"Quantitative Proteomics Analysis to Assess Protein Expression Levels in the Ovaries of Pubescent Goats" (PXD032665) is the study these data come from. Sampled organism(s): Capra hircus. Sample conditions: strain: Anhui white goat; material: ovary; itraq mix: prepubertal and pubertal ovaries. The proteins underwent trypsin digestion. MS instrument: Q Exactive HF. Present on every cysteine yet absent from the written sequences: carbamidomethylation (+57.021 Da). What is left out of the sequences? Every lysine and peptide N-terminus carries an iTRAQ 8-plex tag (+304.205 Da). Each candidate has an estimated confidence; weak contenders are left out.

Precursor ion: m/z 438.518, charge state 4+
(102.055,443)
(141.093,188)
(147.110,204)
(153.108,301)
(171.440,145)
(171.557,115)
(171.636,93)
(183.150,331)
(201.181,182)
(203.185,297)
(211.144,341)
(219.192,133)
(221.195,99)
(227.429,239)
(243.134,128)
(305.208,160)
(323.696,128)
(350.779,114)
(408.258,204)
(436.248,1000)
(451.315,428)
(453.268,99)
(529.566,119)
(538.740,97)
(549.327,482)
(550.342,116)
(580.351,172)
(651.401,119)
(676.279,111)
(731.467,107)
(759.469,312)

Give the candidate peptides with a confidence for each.
- MLPLLEVAEK (0.99)

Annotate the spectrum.
102.06	imm(E)
305.21	whole tag
408.26	a1
436.25	b1
451.32	y1
453.27	internal-PLLE
549.33	b2
580.35	y2
651.40	y3
759.47	b4

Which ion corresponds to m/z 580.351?
m/z 580.351 is identified as y2, representing the last 2 residues (EK), charge 1+.